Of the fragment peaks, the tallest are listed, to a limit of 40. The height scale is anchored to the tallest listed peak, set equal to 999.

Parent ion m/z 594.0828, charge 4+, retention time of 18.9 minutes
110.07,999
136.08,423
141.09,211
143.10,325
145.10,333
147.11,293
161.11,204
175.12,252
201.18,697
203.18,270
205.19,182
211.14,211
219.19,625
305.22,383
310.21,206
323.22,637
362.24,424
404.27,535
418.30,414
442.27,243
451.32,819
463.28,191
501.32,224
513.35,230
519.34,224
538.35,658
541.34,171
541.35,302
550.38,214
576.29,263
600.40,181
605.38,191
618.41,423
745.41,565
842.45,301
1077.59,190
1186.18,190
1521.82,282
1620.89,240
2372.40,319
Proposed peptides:
- [iTRAQ8plex]-ASPAGGPAAAAVADAAASGGPK[iTRAQ8plex] | fairly confident, 90%
Error: +4.7 ppm | Bond coverage: 6 of 21 | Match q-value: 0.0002 | Precursor neutral mass: 2372.302 Da
Interpreted peaks: 451.32 y1, 605.38 y3, 1077.59 y9, 463.28 b2, 745.41 b6, 842.45 b7

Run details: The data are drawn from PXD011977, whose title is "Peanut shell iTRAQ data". The sample analysed here came from Arachis hypogaea. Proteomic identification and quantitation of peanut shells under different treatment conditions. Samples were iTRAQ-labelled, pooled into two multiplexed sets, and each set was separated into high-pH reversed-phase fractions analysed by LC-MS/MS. Sample conditions: run type: fraction series; material: shell; extract: high-pH reversed-phase peptide fraction; itraq channels: mixed treatment conditions. The protein sample was treated with trypsin for digestion. For these measurements the instrument was TripleTOF 5600.